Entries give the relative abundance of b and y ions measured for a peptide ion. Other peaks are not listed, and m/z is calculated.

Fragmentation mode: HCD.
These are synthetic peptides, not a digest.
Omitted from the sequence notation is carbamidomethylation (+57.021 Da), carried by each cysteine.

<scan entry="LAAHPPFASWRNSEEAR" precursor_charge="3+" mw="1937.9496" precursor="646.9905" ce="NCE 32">
<mz>175.119 185.128 246.156 375.199 393.224 603.286 676.821 705.316 725.347 773.873 842.403 847.408 877.922</mz>
<rel>4 4 9 2 9 1 2 1 17 100 4 2 3</rel>
<ann>"y1" "b2" "y2" "y3" "b4" "y10++" "y11++" "y6" "y12++" "y13++" "y14++" "b15++" "y15++"</ann>
</scan>

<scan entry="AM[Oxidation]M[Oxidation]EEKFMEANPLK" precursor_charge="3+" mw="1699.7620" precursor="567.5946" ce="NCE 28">
<mz>147.113 219.080 260.197 357.250 366.115 376.651 401.710 450.186 471.293 475.244 495.158 515.706 539.292 542.330 580.227 603.813 615.746 624.200 668.334 671.372 672.767 741.852 752.295 802.413 815.370 899.364 949.481 1030.404 1206.619 1344.527</mz>
<rel>22 20 3 19 5 2 5 6 6 3 6 2 8 21 4 9 5 9 16 45 8 100 6 35 12 9 14 1 2 2</rel>
<ann>"y1" "b2" "y2" "y3" "b3" "b6++" "y7++" "b7++" "y4" "y8++" "b4" "b8++" "y9++" "y5" "b9++" "y10++" "b10++" "b5" "y11++" "y6" "b11++" "y12++" "b6" "y7" "y13++" "b7" "y8" "b8" "y10" "b11"</ann>
</scan>

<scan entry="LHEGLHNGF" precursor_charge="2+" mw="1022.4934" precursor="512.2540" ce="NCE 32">
<mz>166.086 223.108 251.150 337.151 344.182 380.193 401.204 429.714 437.214 455.712 474.210 550.298 644.315 687.357 773.358 858.422 910.417</mz>
<rel>23 10 100 7 21 20 25 20 25 98 25 14 19 15 53 4 11</rel>
<ann>"y1" "y2" "b2" "y3" "b6++" "b3" "b7++" "b8++" "b4" "y8++" "y4" "b5" "y6" "b6" "y7" "b8" "y8"</ann>
</scan>

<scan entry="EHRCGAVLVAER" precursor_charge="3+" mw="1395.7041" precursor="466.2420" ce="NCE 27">
<mz>175.119 237.637 267.109 292.124 294.179 304.162 320.635 356.153 375.199 405.687 462.229 474.267 511.764 547.282 565.809 587.351 634.338 640.262 686.420 711.299 757.457 810.368 923.452</mz>
<rel>14 4 4 1 6 5 5 36 59 44 25 100 6 2 22 82 7 2 20 21 2 21 6</rel>
<ann>"y1" "y4++" "b2" "b4++" "y5++" "y2" "b5++" "b6++" "y3" "b7++" "b8++" "y4" "b9++" "b10++" "y10++" "y5" "y11++" "b5" "y6" "b6" "y7" "b7" "b8"</ann>
</scan>

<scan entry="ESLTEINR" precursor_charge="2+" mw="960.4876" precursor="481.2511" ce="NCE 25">
<mz>175.119 217.082 266.148 289.162 316.672 330.166 373.214 402.246 416.730 431.214 531.289 632.336 745.420 832.452</mz>
<rel>7 12 11 34 18 3 13 64 2 1 79 100 28 6</rel>
<ann>"y1" "b2" "y4++" "y2" "y5++" "b3" "y6++" "y3" "y7++" "b4" "y4" "y5" "y6" "y7"</ann>
</scan>

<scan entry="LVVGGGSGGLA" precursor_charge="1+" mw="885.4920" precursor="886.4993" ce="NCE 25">
<mz>213.160 317.182 404.214 461.235 483.293 518.257 570.325 575.278 627.346 674.347 684.367 797.452</mz>
<rel>5 5 5 14 13 23 19 77 13 83 51 100</rel>
<ann>"b2" "y4" "y5" "y6" "b6" "y7" "b7" "y8" "b8" "y9" "b9" "b10"</ann>
</scan>

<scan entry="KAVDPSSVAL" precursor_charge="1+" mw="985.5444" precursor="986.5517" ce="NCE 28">
<mz>203.139 299.208 414.235 476.271 511.287 573.324 598.320 685.352 688.351 784.420 787.420 855.457 858.457</mz>
<rel>2 6 66 1 3 100 12 20 9 87 3 47 2</rel>
<ann>"y2" "b3" "b4" "y5" "b5" "y6" "b6" "b7" "y7" "b8" "y8" "b9" "y9"</ann>
</scan>

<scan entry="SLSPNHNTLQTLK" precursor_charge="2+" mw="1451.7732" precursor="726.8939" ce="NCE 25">
<mz>147.113 201.123 260.197 288.155 361.245 477.772 489.303 534.793 546.775 583.320 597.299 602.387 626.836 636.310 653.841 683.378 703.435 750.353 817.478 851.401 954.537 964.485 1068.580 1092.543 1165.632 1193.591 1252.664 1306.675</mz>
<rel>10 12 8 9 9 5 6 6 2 100 9 2 81 5 2 3 3 3 10 2 7 5 3 9 15 6 4 6</rel>
<ann>"y1" "b2" "y2" "b3" "y3" "y8++" "y4" "y9++" "b10++" "y10++" "b11++" "y5" "y11++" "b6" "b12++" "y12++" "y6" "b7" "y7" "b8" "y8" "b9" "y9" "b10" "y10" "b11" "y11" "b12"</ann>
</scan>

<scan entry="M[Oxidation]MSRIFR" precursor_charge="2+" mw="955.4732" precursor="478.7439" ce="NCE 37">
<mz>175.119 279.083 296.190 322.187 339.706 405.226 435.271 522.216 678.405 782.369</mz>
<rel>100 5 9 27 16 42 41 6 6 8</rel>
<ann>"y1" "b2" "y4++" "y2" "y5++" "y6++" "y3" "b4" "y5" "b6"</ann>
</scan>

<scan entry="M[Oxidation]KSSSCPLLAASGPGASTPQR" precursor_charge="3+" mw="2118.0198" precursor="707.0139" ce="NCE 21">
<mz>397.662 400.230 407.214 435.725 454.204 479.241 501.278 510.746 514.760 546.265 550.278 581.783 588.310 606.820 625.299 653.810 659.347 697.264 702.336 711.889 716.369 730.847 766.366 809.882 813.421 860.406 870.443 907.401 957.475 1020.485 1028.512 1091.522 1099.549 1162.559 1212.633 1249.592 1306.613</mz>
<rel>7 18 60 23 24 15 14 40 11 61 9 51 26 7 31 25 10 8 4 3 8 6 14 7 100 7 57 13 54 10 22 7 28 9 5 8 14</rel>
<ann>"b7++" "y3" "y8++" "y9++" "b8++" "y10++" "y4" "b9++" "y11++" "b10++" "y12++" "b11++" "y5" "y13++" "b12++" "b13++" "y6" "b6" "b14++" "y15++" "y7" "b15++" "b16++" "b17++" "y8" "b18++" "y9" "b8" "y10" "b9" "y11" "b10" "y12" "b11" "y13" "b12" "b13"</ann>
</scan>

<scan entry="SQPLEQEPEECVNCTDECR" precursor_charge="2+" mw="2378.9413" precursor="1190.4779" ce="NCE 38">
<mz>175.119 216.098 313.151 335.150 426.235 464.192 555.277 680.267 683.336 784.792 812.378 840.297 954.340 1053.409 1213.439 1342.482 1471.525 1568.577 1697.620</mz>
<rel>22 100 27 61 11 97 11 31 4 11 9 35 75 29 46 22 4 94 5</rel>
<ann>"y1" "b2" "b3" "y2" "b4" "y3" "b5" "y5" "b6" "y12++" "b7" "y6" "y7" "y8" "y9" "y10" "y11" "y12" "y13"</ann>
</scan>

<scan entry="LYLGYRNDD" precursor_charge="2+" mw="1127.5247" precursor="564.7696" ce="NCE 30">
<mz>134.045 277.155 390.239 426.696 519.216 682.279 739.301 852.385 1015.448</mz>
<rel>6 50 2 12 4 10 72 100 18</rel>
<ann>"y1" "b2" "b3" "y7++" "y4" "y5" "y6" "y7" "y8"</ann>
</scan>

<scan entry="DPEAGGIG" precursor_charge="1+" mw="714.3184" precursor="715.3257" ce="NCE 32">
<mz>189.123 213.087 246.145 303.166 342.130 374.203 413.167 470.188 527.210 600.299 640.294</mz>
<rel>5 31 2 4 97 6 41 30 100 4 26</rel>
<ann>"y2" "b2" "y3" "y4" "b3" "y5" "b4" "b5" "b6" "y7" "b7"</ann>
</scan>

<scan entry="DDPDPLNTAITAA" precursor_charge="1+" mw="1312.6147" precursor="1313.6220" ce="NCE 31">
<mz>443.141 540.194 653.278 767.321 868.368 871.488 939.405 1052.490 1153.537</mz>
<rel>17 37 50 42 62 21 100 39 15</rel>
<ann>"b4" "b5" "b6" "b7" "b8" "y9" "b9" "b10" "b11"</ann>
</scan>